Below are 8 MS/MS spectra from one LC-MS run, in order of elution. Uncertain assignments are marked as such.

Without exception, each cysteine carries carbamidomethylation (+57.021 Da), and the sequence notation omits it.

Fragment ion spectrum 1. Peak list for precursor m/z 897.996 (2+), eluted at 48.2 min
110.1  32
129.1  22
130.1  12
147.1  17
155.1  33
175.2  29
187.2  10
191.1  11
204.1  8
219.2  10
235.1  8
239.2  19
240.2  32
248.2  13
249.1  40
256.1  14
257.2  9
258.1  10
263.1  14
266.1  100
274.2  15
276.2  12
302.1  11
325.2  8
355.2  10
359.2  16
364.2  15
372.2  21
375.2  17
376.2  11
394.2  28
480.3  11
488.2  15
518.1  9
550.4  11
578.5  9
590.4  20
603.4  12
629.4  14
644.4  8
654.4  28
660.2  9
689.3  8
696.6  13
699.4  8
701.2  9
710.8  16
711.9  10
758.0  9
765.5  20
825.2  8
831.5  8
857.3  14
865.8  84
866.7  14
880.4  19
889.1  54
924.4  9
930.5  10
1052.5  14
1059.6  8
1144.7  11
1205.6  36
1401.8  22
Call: HQKPVPALN[Ammonia-loss]QPGGIVEK
Estimated confidence: tentative, 50%
Could also be: HQKPVPALNQ[Ammonia-loss]PGGIVEK [speculative, 25%]
The peaks do not settle the modification site.
Neutral mass: 1793.977 Da
Assignments for the leading candidate:
266.1 b2
889.1 prec-H2O++
249.1 b2-NH3
1205.6 y12
654.4 b13++
394.2 b3
129.1 y1-H2O
1401.8 y14
590.4 b5
765.5 y15++
147.1 y1
375.2 y3
710.8 b14++
488.2 y4
248.2 b2-H2O
603.4 y12++
276.2 y2
258.1 y2-H2O
924.4 y9
699.4 y7
825.2 b16++

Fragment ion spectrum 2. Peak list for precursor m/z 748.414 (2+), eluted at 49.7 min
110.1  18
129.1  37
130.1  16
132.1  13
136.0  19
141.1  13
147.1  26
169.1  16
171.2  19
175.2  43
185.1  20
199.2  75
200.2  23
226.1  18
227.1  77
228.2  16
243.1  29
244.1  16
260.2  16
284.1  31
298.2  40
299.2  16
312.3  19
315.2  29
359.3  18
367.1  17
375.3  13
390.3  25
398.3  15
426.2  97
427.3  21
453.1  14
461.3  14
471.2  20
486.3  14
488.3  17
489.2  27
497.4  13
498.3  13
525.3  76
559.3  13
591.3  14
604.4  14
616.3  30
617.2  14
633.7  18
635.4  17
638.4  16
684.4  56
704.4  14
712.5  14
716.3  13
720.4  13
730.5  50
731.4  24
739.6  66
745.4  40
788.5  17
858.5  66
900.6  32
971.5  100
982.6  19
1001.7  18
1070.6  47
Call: [Delta:H(2)C(2)]-AEAQVIIEQANKR
Estimated confidence: good, 90%
Could also be: none
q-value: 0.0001; Neutral mass: 1494.813 Da
Assignments:
971.5 y8
426.2 b4
227.1 b2
525.3 b5
199.2 a2
739.6 prec-H2O++
858.5 y7
1070.6 y9
175.2 y1
745.4 y6
298.2 b3
616.3 y5
427.3 b4 isotope
488.3 y4
635.4 y11++
638.4 b6
398.3 a4
486.3 y8++
617.2 y5 isotope
497.4 a5

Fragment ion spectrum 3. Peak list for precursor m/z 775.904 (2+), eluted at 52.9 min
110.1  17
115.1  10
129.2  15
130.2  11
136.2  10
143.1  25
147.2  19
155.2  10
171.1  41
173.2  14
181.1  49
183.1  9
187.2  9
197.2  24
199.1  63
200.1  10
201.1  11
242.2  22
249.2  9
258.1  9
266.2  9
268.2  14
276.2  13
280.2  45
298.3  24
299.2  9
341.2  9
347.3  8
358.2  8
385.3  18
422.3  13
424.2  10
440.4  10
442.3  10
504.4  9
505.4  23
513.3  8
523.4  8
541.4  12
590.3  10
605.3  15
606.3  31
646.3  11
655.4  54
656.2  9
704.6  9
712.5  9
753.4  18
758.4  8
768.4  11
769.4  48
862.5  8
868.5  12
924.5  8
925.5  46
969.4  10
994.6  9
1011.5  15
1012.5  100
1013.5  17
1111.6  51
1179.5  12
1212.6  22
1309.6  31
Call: AAVPTVSGVYTGTAQ[Deamidated]K
Estimated confidence: firm, 99%
Could also be: none
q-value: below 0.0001; Neutral mass: 1549.793 Da
Assignments:
1012.5 y10
655.4 y13++
1111.6 y11
769.4 y7
925.5 y9
606.3 y6
1309.6 y13
143.1 b2
505.4 y5
1212.6 y12
242.2 b3
147.2 y1
1013.5 y10 isotope
129.2 y1-H2O
276.2 y2
422.3 b5-H2O
868.5 y8
136.2 imm(Y)
440.4 b5
115.1 a2
258.1 y2-H2O
347.3 y3

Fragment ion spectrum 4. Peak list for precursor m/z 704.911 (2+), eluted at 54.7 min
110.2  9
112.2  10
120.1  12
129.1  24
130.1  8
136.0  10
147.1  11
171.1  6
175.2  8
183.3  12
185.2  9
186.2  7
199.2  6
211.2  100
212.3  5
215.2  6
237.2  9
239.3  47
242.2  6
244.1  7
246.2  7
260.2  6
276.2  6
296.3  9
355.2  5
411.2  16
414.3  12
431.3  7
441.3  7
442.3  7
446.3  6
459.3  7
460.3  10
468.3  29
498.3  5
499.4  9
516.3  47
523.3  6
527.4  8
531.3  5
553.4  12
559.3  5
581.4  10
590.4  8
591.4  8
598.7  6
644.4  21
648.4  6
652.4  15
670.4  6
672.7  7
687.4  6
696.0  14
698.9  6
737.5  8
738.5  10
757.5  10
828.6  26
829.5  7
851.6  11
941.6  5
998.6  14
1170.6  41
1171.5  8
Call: [Delta:H(2)C(2)]-IVGDGIAIKPTGNK
Estimated confidence: fair, 80%
Could also be: none
Neutral mass: 1407.807 Da
Assignments:
211.2 a2
516.3 y5
239.3 b2
1170.6 y12
468.3 b5
828.6 y8
129.1 y1-H2O
644.4 y6
411.2 b4
652.4 b7
998.6 y10
696.0 prec-H2O++
553.4 a6
147.1 y1
581.4 b6
757.5 y7
112.2 a1
499.4 y5-NH3
296.3 b3
737.5 a8
1171.5 y12 isotope
244.1 y2-NH3
829.5 y8 isotope
498.3 y5-H2O
941.6 y9

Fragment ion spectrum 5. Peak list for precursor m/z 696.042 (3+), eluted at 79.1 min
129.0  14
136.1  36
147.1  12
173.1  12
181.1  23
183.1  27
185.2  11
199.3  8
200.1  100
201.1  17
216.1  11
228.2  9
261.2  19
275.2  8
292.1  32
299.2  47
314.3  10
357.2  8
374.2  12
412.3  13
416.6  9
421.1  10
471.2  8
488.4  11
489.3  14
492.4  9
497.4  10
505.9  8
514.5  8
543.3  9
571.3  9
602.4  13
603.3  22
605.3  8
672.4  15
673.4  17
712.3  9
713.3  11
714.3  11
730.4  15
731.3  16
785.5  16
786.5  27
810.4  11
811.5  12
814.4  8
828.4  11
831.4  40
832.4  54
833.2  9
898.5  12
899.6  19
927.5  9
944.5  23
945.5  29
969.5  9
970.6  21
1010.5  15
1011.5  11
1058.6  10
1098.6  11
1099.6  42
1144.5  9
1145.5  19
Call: AQVINTNSLSLLTQNN[Deamidated]LNK
Estimated confidence: fair, 65%
Could also be: AQVINTNSLSLLTQN[Deamidated]NLNK [speculative, 25%]; AQVINTNSLSLLTQ[Deamidated]NNLNK [speculative, 10%]
The peaks do not settle the modification site.
Neutral mass: 2085.104 Da
Assignments for the leading candidate:
200.1 b2
832.4 y7
299.2 b3
945.5 y8
183.1 b2-NH3
944.5 y17++
603.3 y5
970.6 b18++
261.2 y2
1145.5 y10
673.4 y12++
731.3 y6
1010.5 b10-H2O
730.4 y13++
489.3 y4
412.3 b4
147.1 y1
374.2 y3
828.4 b8
1011.5 b10-H2O isotope
810.4 b8-H2O
1058.6 y9
927.5 y8-H2O
571.3 b11++
814.4 y7-H2O
505.9 b10-H2O++
357.2 y3-NH3
471.2 b9++ or y4-H2O
514.5 b10++

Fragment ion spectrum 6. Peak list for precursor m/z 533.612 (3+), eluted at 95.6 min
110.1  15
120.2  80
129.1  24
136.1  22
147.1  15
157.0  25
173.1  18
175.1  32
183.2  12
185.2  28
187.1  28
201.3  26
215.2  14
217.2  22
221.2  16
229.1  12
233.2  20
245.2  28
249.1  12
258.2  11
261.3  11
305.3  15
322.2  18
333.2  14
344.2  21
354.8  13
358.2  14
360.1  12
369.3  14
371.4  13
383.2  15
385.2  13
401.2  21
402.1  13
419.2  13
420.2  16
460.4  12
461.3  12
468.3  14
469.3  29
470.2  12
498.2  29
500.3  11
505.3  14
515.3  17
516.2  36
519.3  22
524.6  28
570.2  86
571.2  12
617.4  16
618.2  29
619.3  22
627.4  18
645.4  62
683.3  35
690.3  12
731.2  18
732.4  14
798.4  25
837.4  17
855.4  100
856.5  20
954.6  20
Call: IATDPFVGN[Deamidated]LTFFR
Estimated confidence: firm, 98%
Could also be: none
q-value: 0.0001; Neutral mass: 1597.814 Da
Assignments:
855.4 y7
570.2 y4
120.2 imm(F)
645.4 b6
683.3 y5
175.1 y1
498.2 b5
469.3 y3
185.2 b2
157.0 a2 or y1-H2O
798.4 y6
401.2 b4
954.6 y8
856.5 y7 isotope
322.2 y2
515.3 b10++
383.2 b4-H2O
470.2 y3 isotope
571.2 y4 isotope
258.2 a3

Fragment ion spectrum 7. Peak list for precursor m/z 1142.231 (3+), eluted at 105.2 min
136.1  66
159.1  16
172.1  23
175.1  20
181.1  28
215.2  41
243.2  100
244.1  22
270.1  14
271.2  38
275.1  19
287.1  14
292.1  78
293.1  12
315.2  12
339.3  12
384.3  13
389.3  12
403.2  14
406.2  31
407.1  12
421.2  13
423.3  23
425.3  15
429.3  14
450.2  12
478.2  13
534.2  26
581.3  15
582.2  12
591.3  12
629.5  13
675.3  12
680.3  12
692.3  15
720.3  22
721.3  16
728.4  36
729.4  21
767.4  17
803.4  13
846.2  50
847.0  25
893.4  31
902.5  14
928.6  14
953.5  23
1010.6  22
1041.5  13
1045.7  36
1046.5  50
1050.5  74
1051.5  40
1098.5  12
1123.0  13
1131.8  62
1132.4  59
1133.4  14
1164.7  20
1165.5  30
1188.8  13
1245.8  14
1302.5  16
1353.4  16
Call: LEYQWTNNIGDANTIGTRPDN[Deamidated]GLLSVGVSYR
Estimated confidence: fair, 80%
Could also be: LEYQWTNNIGDAN[Deamidated]TIGTRPDNGLLSVGVSYR [speculative, 10%]
The peaks do not settle the modification site.
Neutral mass: 3423.671 Da
Assignments for the leading candidate:
243.2 b2
1050.5 y10
136.1 imm(Y)
1131.8 y22++
1046.5 y20++
846.2 y16++
215.2 a2
1051.5 y10 isotope
406.2 b3
1165.5 y11
534.2 b4
953.5 y18++
1010.6 y19++
720.3 b5
175.1 y1
767.4 y7
1353.4 y26++
159.1 imm(W)
1302.5 y25++
581.3 y5
425.3 y3
1245.8 y24++
803.4 b6-H2O
1188.8 y23++
384.3 y7++
1123.0 y22-H2O++
680.3 y6
407.1 b3 isotope

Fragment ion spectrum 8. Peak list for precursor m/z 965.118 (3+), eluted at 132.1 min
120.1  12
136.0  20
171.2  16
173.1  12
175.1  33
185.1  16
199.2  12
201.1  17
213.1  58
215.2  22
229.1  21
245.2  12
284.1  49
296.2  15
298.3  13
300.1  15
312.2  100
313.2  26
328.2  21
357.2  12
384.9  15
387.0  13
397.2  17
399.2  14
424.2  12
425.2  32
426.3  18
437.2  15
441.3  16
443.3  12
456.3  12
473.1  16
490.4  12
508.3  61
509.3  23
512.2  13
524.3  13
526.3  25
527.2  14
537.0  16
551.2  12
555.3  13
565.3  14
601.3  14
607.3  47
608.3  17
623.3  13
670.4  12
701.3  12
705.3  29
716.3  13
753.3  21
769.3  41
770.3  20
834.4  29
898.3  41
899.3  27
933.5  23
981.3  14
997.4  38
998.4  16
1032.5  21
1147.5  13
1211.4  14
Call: [Delta:H(2)C(2)]-EGVITVEDGTGLQDELDVVEGM[Oxidation]QFDR
Estimated confidence: tentative, 40%
Could also be: none
Neutral mass: 2892.332 Da
Assignments:
312.2 b3
508.3 b5-H2O
213.1 b2
284.1 a3
607.3 b6-H2O
898.3 y7
769.3 y6
997.4 y8
175.1 y1
425.2 b4
899.3 y7 isotope
526.3 b5
509.3 b5-H2O isotope
770.3 y6 isotope
608.3 b6-H2O isotope
397.2 a4
185.1 a2
998.4 y8 isotope
437.2 y3
1211.4 y10
565.3 y4
120.1 imm(F)

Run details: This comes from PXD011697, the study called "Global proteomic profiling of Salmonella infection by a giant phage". Biological source: Salmonella phage SPN3US. Experimental condition: material: cells; medium: M9CA medium with glucose. The proteins were cleaved with trypsin. Data acquired on Orbitrap Fusion Lumos. Fragment m/z values are accurate only to about 0.5.